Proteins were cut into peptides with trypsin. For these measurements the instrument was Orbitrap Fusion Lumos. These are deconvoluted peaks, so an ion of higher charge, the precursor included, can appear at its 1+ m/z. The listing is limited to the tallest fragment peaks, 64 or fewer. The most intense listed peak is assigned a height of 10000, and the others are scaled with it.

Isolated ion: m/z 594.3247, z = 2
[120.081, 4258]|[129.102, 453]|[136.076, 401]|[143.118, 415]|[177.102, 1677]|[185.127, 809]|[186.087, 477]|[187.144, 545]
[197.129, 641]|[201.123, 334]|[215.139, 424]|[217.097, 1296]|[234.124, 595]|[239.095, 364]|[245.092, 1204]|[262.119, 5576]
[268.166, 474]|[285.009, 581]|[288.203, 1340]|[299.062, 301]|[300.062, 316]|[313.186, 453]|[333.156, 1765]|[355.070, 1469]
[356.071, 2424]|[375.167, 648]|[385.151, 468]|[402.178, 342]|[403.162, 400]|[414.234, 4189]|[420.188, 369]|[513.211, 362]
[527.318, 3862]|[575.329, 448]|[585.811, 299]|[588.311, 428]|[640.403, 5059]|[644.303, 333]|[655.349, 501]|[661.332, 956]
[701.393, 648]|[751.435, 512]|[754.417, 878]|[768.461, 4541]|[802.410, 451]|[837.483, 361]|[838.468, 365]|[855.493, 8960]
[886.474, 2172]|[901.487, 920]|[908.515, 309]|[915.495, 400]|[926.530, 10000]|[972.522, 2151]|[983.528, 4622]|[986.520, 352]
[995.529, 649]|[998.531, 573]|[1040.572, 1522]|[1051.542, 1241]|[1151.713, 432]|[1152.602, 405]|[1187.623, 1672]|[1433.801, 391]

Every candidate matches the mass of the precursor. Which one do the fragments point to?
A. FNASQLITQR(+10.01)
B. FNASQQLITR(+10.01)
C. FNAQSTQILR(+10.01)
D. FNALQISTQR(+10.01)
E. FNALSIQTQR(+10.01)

Option A, FNASQLITQR(+10.01).

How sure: 99%
Annotation: imm(F) (120.081), y1 (185.127), int. NA (186.087), int. IT-CO (187.144), int. IT-H2O (197.129), int. IT (215.139), a2 (234.124), b2-NH3 (245.092), b2 (262.119), y2 (313.186), b3 (333.156), b4-H2O (402.178), b4-NH3 (403.162), y3 (414.234), b4 (420.188), y4 (527.318), prec-NH3++ (585.811), y5 (640.403), b6-NH3 (644.303), b6 (661.332), y6-NH3 (751.435), y6 (768.461), y7-H2O (837.483), y7-NH3 (838.468), y7 (855.493), y8-H2O (908.515), y8 (926.530), y9 (1040.572)